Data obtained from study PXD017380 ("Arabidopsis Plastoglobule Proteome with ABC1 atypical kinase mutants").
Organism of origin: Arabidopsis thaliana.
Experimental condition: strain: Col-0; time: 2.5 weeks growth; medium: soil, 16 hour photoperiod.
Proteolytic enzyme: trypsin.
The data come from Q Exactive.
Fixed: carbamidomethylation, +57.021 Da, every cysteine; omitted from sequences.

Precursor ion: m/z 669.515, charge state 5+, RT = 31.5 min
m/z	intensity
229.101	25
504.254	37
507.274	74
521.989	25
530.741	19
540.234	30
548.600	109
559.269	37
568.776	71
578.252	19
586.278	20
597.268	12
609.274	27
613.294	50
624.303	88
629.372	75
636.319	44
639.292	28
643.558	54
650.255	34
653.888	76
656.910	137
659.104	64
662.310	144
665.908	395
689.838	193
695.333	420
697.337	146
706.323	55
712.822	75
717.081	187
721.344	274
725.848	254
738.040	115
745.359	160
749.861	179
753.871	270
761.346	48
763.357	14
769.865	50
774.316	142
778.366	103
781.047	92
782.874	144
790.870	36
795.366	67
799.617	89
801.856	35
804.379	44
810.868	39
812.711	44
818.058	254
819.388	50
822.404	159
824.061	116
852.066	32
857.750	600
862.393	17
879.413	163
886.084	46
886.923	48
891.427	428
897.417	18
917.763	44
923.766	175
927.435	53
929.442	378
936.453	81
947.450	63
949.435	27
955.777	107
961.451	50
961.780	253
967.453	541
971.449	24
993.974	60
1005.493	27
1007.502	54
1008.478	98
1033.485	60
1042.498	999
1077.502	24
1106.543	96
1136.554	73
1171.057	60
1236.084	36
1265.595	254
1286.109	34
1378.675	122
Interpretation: NTDLNNTTEEKPDVEHQIEEKENESSSVK
Estimated confidence: 0.99
Calculated monoisotopic mass: 3342.5335 Da
Matched intensity: 61%
Backbone bonds with an ion: 20 of 28
Protein match: Sister chromatid cohesion protein PDS5 homolog C (PDS5C, Q8GUP3)
Precursor neutral mass: 3342.539 Da
Fragment matches: y9^2 (504.25), y5 (507.27), b5-18 (540.23), y14^3 (548.60), y10^2 (568.78), y11-18^2 (624.30), y6 (636.32), prec-18^5 (665.91), y12^2 (689.84), y18^3 (695.33), int. PDVEHQ (706.32), y19^3 (738.04), y13-17^2 (745.36), y13^2 (753.87), y20^3 (781.05), y14^2 (822.40), y21^3 (824.06), y22^3 (857.75), y8-17 (862.39), y8 (879.41), y15^2 (886.92), y23^3 (891.43), y16-18^2 (927.44), y24^3 (929.44), y16^2 (936.45), y25^3 (967.45), y17^2 (993.97), y9 (1007.50), y18-18^2 (1033.49), y18^2 (1042.50), y19^2 (1106.54), y10 (1136.55), y20^2 (1171.06), y11 (1265.60), y22^2 (1286.11), y12 (1378.68)